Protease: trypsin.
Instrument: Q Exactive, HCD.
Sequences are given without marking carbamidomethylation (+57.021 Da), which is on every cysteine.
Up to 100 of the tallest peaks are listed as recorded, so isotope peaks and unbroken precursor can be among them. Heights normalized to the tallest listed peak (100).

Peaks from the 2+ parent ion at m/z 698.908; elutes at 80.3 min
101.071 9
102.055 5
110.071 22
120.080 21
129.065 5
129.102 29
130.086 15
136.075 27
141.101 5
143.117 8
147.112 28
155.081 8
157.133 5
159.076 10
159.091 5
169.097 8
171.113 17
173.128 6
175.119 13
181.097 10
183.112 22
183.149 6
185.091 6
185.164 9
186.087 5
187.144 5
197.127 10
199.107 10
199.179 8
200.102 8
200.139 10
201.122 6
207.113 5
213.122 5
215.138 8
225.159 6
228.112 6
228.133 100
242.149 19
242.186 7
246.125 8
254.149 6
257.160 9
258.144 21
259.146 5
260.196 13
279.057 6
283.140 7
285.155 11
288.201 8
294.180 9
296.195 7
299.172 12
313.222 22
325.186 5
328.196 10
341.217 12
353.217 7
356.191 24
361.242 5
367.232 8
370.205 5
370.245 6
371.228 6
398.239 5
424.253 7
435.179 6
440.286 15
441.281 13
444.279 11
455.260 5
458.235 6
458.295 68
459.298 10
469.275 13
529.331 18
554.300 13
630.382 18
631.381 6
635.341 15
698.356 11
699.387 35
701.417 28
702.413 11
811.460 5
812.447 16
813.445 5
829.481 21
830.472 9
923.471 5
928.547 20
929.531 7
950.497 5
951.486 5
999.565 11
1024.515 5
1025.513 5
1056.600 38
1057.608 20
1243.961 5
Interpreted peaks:
ion	m/z
y1+ +K	147.112
y2+ +L	260.196
y3+ +T	361.242
y4+ +P	458.295
y5+ +A	529.331
y6+ +T	630.382
y7+ +A	701.417
y8+ +Q	829.481
y9+ +V	928.547
y11+ +GA	1056.600
b2+ +AG	129.065
b3+ +V	228.133
b4+ +I	341.217
b5+ +G	398.239
b6+ +A	469.275
y1-H2O+	129.102
y1-NH3+	130.086
y2-H2O+	242.186
y4-H2O+	440.286
y8-H2O+	811.460
y8-NH3+	812.447
a2+	101.071
a3+	200.139
a4+	313.222
a5+	370.245
a6+	441.281
AP-CO internal	141.101
IG-CO internal	143.117
AP internal	169.097
IG internal	171.113
PT-H2O internal	181.097
TL-CO internal	187.144
TL-H2O internal	197.127
PT internal	199.107
QA internal	200.102
TL internal	215.138
IGA internal	242.149
AVQ internal	299.172
GAVQ internal	356.191
AVQA internal	370.205
y4+ isotope	459.298
y6+ isotope	631.381
y8-NH3+ isotope	813.445
y11+ isotope	1057.608
ID: AGVIGAVQATAPTLK (confidence 99%)
Molecular formula: C62H109N17O19; Theoretical neutral mass: 1395.8086 Da; Matched intensity: 59%; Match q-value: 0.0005